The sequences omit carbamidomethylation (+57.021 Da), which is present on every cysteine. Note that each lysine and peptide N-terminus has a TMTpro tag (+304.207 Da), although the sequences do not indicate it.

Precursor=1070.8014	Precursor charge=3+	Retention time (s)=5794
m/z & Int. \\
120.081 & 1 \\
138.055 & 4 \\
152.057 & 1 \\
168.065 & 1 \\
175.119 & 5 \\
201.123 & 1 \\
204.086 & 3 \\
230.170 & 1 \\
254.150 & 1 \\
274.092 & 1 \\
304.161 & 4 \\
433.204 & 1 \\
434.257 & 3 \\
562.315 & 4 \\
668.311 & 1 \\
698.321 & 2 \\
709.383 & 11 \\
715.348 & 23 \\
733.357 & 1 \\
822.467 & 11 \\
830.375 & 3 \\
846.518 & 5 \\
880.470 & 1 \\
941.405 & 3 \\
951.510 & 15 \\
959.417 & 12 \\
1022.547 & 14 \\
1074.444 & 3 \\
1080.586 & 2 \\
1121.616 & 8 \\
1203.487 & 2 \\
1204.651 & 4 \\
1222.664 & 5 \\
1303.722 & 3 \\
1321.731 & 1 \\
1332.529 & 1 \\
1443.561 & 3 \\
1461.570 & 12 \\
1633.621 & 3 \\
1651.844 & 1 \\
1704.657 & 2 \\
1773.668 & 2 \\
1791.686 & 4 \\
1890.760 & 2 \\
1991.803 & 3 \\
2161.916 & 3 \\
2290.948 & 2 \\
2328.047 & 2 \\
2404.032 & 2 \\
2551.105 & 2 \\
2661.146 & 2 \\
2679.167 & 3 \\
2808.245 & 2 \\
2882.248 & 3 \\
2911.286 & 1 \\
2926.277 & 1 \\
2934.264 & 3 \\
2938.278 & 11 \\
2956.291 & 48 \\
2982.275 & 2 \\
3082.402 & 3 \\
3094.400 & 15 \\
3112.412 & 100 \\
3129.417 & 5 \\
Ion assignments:
175.119  y1
304.161  y2
433.204  y3
434.257  b1
562.315  b2
709.383  b3
822.467  b4
951.510  b5
1022.547  b6
1121.616  b7
1222.664  b8
1321.731  b9
1651.844  b13
715.348  y6-H3PO4
830.375  y7-H3PO4
959.417  y8-H3PO4
1074.444  y9-H3PO4
1203.487  y10-H3PO4
1332.529  y11-H3PO4
1461.570  y12-H3PO4
1633.621  y14-H3PO4
1704.657  y15-H3PO4
1791.686  y16-H3PO4
1890.760  y17-H3PO4
1991.803  y18-H3PO4
2161.916  y20-H3PO4
2290.948  y21-H3PO4
2404.032  y22-H3PO4
2551.105  y23-H3PO4
2679.167  y24-H3PO4
1204.651  b8-H2O
1303.722  b9-H2O
2938.278  b24-H3PO4
201.123  int VT
120.081  imm(F)
Peptide call: EQFLEAVTVSAGDEEEDEDGS(+79.97)REER
Chance of being right: 0.99
Modified residues: phosphorylation on S21; Molecular formula: C122[13C]7H202N33[15N]2O58P; Error: -0.7 ppm; Cleavages seen: 13 of 24; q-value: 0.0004; From protein: Sodium/calcium exchanger 2 (Slc8a2, P48768); Organism: Rattus norvegicus

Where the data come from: The material is from Rattus norvegicus. Protease for the digest: trypsin. Instrument: Q Exactive HF.